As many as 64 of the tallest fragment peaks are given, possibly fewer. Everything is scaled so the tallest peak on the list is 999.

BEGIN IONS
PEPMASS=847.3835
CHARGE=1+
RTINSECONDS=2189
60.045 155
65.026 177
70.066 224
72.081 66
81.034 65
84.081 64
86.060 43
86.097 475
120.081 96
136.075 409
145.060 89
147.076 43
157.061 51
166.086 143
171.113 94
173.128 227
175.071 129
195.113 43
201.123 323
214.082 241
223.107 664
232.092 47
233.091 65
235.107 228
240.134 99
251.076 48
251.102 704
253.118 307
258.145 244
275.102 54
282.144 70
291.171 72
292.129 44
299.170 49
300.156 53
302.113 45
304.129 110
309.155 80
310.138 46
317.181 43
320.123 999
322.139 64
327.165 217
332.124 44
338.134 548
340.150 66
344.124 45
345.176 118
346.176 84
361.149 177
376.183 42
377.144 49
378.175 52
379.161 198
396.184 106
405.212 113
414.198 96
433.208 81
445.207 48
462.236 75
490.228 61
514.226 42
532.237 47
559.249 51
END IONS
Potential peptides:
1. SYSLGSSF: 98%
Elemental formula: C38H54N8O14; Precursor error: +0.3 ppm; Explained intensity: 62%; Cleavages seen: 5 of 7; Protein match: Keratin, type II cytoskeletal 8 (KRT8, P05787); Order not shown by the fragments: S1-Y2, L4-G5
Ion assignments: 60.045: a1+, 86.097: Imm-L/I, 120.081: Imm-F, 136.075: Imm-Y, 145.060: int(GS), 147.076: int(SS-CO), 157.061: int(SS-H2O), 166.086: y1+, 171.113: int(LG), 173.128: int(SL-CO), 175.071: int(SS), 201.123: int(SL), 214.082: int(GSS-H2O), 223.107: a2+, 232.092: int(GSS), 235.107: y2-H2O+, 240.134: int(SLG-H2O), 251.102: b2+, 253.118: y2+, 258.145: int(SLG), 310.138: a3+, 322.139: y3-H2O+, 338.134: b3+, 340.150: y3+, 345.176: int(SLGS), 379.161: y4-H2O+, 433.208: b4-H2O+, 490.228: b5-H2O+

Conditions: The sample material stems from Homo sapiens. Tissue pulverised and lysed; HLA class I complexes immunopurified with W6/32 antibody on Protein G; peptides eluted in 10% acetic acid; offline RP-HPLC into 11 pooled fractions; nano LC-MS/MS on Q Exactive, label-free. Was there a digestion step? No, the peptides were measured without protease treatment. MS used: Q Exactive HF.